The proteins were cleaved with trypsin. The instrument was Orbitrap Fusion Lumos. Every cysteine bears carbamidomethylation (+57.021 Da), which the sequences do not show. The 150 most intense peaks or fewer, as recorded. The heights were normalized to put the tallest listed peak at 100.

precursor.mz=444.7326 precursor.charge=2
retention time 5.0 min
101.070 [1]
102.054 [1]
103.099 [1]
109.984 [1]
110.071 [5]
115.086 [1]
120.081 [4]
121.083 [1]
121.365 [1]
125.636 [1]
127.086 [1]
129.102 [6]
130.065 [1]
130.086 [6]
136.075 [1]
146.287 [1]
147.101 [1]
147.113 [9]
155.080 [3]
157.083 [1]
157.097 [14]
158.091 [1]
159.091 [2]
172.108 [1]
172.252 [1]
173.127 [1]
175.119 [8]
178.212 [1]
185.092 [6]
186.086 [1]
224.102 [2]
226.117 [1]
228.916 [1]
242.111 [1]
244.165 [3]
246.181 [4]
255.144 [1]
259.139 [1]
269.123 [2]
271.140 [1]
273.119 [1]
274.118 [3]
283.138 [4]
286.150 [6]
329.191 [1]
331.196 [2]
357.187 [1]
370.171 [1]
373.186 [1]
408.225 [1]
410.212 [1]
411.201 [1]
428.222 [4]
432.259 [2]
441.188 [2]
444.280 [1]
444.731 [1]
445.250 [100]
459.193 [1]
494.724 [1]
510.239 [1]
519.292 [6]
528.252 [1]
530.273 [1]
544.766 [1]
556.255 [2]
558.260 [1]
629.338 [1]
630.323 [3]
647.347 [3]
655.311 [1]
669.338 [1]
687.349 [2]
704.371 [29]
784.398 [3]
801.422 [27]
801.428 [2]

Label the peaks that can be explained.
704.371,y_6
157.097,a_2
147.113,y_1
129.102,y_1-H2O
519.292,y_4
185.092,b_2
130.086,y_1-NH3
283.138,int(PGQ)
246.181,y_2
274.118,int(SW)
155.080,int(PG)
784.398,y_7-NH3
647.347,y_5
630.323,y_5-NH3
801.428,y_7
687.349,y_6-NH3
224.102,b_3-H2O
159.091,Imm-W
432.259,y_3
101.070,Imm-Q
444.731,precursor++
373.186,int(SWV)
273.119,int(GQS)
242.111,b_3
629.338,y_5-H2O
370.171,b_4
158.091,int(GQ-CO)
127.086,int(PG-CO)
186.086,int(GQ)

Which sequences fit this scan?
SPGQSWVK
Estimated confidence: 99%